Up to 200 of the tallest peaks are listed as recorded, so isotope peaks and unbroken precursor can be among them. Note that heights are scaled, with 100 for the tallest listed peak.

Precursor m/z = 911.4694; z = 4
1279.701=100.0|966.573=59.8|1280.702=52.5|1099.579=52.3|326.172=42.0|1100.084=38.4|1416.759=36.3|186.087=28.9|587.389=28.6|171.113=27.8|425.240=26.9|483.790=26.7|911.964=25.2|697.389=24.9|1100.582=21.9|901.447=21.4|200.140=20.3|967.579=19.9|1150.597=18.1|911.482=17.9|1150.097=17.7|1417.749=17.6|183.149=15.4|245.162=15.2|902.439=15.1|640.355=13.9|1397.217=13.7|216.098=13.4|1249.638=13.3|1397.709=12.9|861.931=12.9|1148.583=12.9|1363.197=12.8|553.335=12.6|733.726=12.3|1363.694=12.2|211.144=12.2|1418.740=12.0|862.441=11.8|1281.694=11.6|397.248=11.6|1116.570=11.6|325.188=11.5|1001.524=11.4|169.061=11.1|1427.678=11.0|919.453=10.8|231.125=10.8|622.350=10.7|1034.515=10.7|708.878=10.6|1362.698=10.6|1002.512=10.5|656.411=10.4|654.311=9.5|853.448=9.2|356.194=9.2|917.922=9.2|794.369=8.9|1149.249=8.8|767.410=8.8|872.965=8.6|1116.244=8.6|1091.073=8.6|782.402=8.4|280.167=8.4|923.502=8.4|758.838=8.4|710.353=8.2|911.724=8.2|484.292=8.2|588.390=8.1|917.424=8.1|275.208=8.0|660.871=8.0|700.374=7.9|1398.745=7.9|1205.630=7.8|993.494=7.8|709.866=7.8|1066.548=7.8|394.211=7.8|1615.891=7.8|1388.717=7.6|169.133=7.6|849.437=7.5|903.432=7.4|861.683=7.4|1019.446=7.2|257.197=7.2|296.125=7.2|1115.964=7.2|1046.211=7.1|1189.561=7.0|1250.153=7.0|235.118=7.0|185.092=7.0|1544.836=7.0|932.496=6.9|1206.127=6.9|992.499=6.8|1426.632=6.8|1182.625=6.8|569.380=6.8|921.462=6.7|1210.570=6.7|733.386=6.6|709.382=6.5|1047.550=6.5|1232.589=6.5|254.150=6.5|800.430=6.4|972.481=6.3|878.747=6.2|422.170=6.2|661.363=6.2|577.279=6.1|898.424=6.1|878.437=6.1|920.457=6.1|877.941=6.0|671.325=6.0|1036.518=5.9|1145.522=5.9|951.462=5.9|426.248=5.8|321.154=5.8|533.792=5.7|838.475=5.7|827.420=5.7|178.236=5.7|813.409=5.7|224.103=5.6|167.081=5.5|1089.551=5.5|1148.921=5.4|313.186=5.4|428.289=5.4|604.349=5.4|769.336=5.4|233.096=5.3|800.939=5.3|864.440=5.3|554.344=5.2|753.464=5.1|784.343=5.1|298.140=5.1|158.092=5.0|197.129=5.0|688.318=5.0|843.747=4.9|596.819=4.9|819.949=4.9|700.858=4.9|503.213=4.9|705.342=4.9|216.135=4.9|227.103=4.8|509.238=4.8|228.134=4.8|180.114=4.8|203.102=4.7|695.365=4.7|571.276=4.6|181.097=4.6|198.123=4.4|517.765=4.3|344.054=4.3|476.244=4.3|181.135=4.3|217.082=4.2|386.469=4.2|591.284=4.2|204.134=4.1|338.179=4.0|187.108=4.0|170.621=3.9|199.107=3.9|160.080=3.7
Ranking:
* AKPLDVKS[+79.9663]PEAQTPVQEEAKHPTDIRPPEQVK | confident, 99%
Modified residues: phosphorylation on S8
Formula: C156H257N44O54P
Theoretical neutral mass: 3641.8454 Da
Explained intensity: 56%
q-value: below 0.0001
Neutral mass: 3641.848 Da
Order not shown by the fragments: A1-K2, L4-S8, P9-E10, A11-Q12, P14-V15, Q16-E17, T23-D24, I25-R26, E29-K32
Ion assignments: 697.389 y6; 966.573 y8; 483.790 y8^2+; 1182.625 y10; 1279.701 y11; 640.355 y11^2+; 1416.759 y12; 708.878 y12^2+; 1544.836 y13; 1615.891 y14; 872.965 y15^2+; 1001.524 y17^2+; 1099.579 y19^2+; 733.386 y19^3+; 1150.097 y20^2+; 1249.638 y22^2+; 1362.698 y24^2+; 1116.244 y29^3+; 1148.583 y30^3+; 861.683 y30^4+; 200.140 b2; 919.453 b8; 1047.550 b28^3+; 1398.745 y12-H2O; 700.374 y12-NH3^2+; 864.440 y15-NH3^2+; 992.499 y17-H2O^2+; 1091.073 y19-NH3^2+; 1205.630 y21-NH3^2+; 1397.217 y25-H3PO4^2+; 280.167 b3-NH3; 197.129 b4-NH3^2+; 254.150 b5-H2O^2+; 901.447 b8-H2O; 1427.678 b13-H2O; 171.113 int(TP-CO); 181.097 int(TP-H2O); 183.149 int(PL-CO); 199.107 int(TP); 211.144 int(PL); 217.082 int(TD); 227.103 int(PE); 228.134 int(VQ); 235.118 int(HP); 298.140 int(PEA); 325.188 int(PVQ); 326.172 int(PLD); 425.240 int(PLDV); 553.335 int(PLDVK); 654.311 int(PVQEEA); 426.248 int(PLDV) 13C; 484.292 y8^2+ 13C; 554.344 int(PLDVK) 13C; 709.382 y12^2+ 13C; 733.726 y19^3+ 13C; 861.931 y30^4+ 13C; 920.457 b8 13C; 921.462 b8 13C2; 967.579 y8 13C; 1100.084 y19^2+ 13C; 1100.582 y19^2+ 13C2; 1116.570 y29^3+ 13C; 1148.921 y30^3+ 13C; 1149.249 y30^3+ 13C2; 1150.597 y20^2+ 13C; 1206.127 y21-NH3^2+ 13C; 1280.702 y11 13C; 1363.197 y24^2+ 13C; 1363.694 y24^2+ 13C2; 1397.709 y25-H3PO4^2+ 13C

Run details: Derived from Mus musculus. Conditions of this sample: strain: C57; material: sensorimotor cortex homogenate; treatment: monomeric alpha-synuclein (control); time: 3 months post-injection; extract: phosphopeptide enrichment (PolyMAC). The proteins underwent trypsin digestion. Fragmentation was carried out by HCD, with Orbitrap Fusion Lumos as the instrument.